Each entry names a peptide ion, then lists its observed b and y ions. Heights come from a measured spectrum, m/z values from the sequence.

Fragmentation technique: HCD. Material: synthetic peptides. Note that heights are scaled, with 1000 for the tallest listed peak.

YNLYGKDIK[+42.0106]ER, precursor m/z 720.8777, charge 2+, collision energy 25
175.119[130] <y1>
278.114[980] <b2>
304.162[60] <y2>
391.198[740] <b3>
444.251[50] <y7++>
474.267[160] <y3>
525.783[340] <y8++>
554.261[110] <b4>
582.325[920] <y9++>
587.351[260] <y4>
611.282[50] <b5>
639.346[480] <y10++>
702.378[550] <y5>
739.377[70] <b6>
830.473[180] <y6>
854.404[150] <b7>
887.495[1000] <y7>
967.488[60] <b8>
1050.558[760] <y8>
1137.594[30] <b9>
1163.642[210] <y9>
1266.636[60] <b10>

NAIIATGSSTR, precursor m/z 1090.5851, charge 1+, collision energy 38
175.119[300] <y1>
186.087[570] <b2>
276.167[80] <y2>
299.171[1000] <b3>
363.199[50] <y3>
412.255[130] <b4>
450.231[40] <y4>
483.293[60] <b5>
507.252[80] <y5>
584.340[20] <b6>
608.300[50] <y6>
679.337[50] <y7>
792.421[30] <y8>
905.505[20] <y9>

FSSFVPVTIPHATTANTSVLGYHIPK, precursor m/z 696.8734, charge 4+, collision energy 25
235.108[230] <b2>
244.166[80] <y2>
322.140[57] <b3>
357.250[11] <y3>
414.242[23] <y7++>
463.777[11] <y8++>
469.208[46] <b4>
568.277[80] <b5>
602.988[34] <y17+++>
657.372[11] <y5>
674.365[23] <y19+++>
692.867[34] <b13++>
707.388[11] <y20+++>
714.393[92] <y6>
739.739[1000] <y21+++>
772.762[138] <y22+++>
827.477[80] <y7>
850.795[34] <y24+++>
903.979[241] <y17++>
926.546[23] <y8>
960.521[23] <y18++>
1011.044[69] <y19++>
1013.578[11] <y9>
1109.105[207] <y21++>

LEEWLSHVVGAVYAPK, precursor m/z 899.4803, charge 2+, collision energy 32
147.113[150] <y1>
243.134[220] <b2>
244.166[1000] <y2>
315.203[200] <y3>
372.177[230] <b3>
478.266[120] <y4>
520.798[20] <y10++>
558.256[150] <b4>
564.314[50] <y11++>
575.798[20] <b10++>
577.334[50] <y5>
611.317[50] <b11++>
648.372[20] <y6>
671.340[50] <b5>
705.393[140] <y7>
713.896[120] <y13++>
778.417[110] <y14++>
804.461[190] <y8>
842.938[50] <y15++>
895.431[160] <b7>
903.530[170] <y9>
994.499[220] <b8>
1040.589[160] <y10>
1093.568[170] <b9>
1127.621[320] <y11>
1150.589[90] <b10>
1221.626[200] <b11>
1240.705[120] <y12>
1320.695[220] <b12>
1426.784[20] <y13>
1483.758[110] <b13>
1554.795[200] <b14>

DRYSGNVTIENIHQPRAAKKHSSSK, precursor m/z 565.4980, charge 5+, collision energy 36
147.113[140] <y1>
234.145[110] <y2>
272.135[80] <b2>
273.138[80] <y5++>
290.130[10] <b5++>
321.177[120] <y3>
347.151[90] <b6++>
396.685[60] <b7++>
399.567[10] <y11+++>
408.209[220] <y4>
435.199[50] <b3>
442.253[40] <y12+++>
447.209[190] <b8++>
487.939[270] <y13+++>
522.231[100] <b4>
525.634[80] <y14+++>
545.268[150] <y5>
563.648[200] <y15+++>
579.252[260] <b5>
598.847[300] <y11++>
606.662[280] <y16+++>
644.357[200] <y17+++>
662.876[240] <y12++>
673.363[40] <y6>
678.040[100] <y18+++>
693.295[1000] <b6>
711.063[10] <y19+++>
731.405[420] <y13++>
787.947[100] <y14++>
792.363[180] <b7>
801.458[10] <y7>
844.969[170] <y15++>
851.449[10] <y23+++>
893.411[90] <b8>
909.490[220] <y16++>
1006.495[10] <b9>

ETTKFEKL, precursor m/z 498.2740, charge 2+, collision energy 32
132.102[240] <y1>
231.098[910] <b2>
260.197[390] <y2>
332.145[80] <b3>
383.229[210] <y6++>
389.239[150] <y3>
432.727[120] <b7++>
460.240[70] <b4>
536.308[400] <y4>
607.309[140] <b5>
664.403[260] <y5>
736.351[270] <b6>
765.451[1000] <y6>
864.446[80] <b7>

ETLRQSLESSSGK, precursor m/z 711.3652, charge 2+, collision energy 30
147.113[490] <y1>
204.134[870] <y2>
291.166[720] <y3>
378.198[440] <y4>
465.230[1000] <y5>
500.283[220] <b4>
522.770[70] <b9++>
594.273[270] <y6>
646.844[600] <y12++>
707.357[150] <y7>
715.373[60] <b6>
794.389[150] <y8>
828.457[410] <b7>
922.448[160] <y9>
957.500[1000] <b8>
1044.532[350] <b9>
1131.564[470] <b10>
1218.596[560] <b11>
1275.618[550] <b12>

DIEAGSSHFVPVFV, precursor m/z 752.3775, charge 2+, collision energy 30
118.086[80] <y1>
229.118[180] <b2>
265.155[970] <y2>
358.161[120] <b3>
364.223[30] <y3>
429.198[30] <b4>
461.276[410] <y4>
522.243[30] <b10++>
570.770[190] <b11++>
797.342[180] <b8>
944.411[490] <b9>
1043.479[1000] <b10>
1075.557[40] <y10>
1140.532[40] <b11>
1146.594[30] <y11>
1239.600[470] <b12>
1275.637[30] <y12>
1386.669[40] <b13>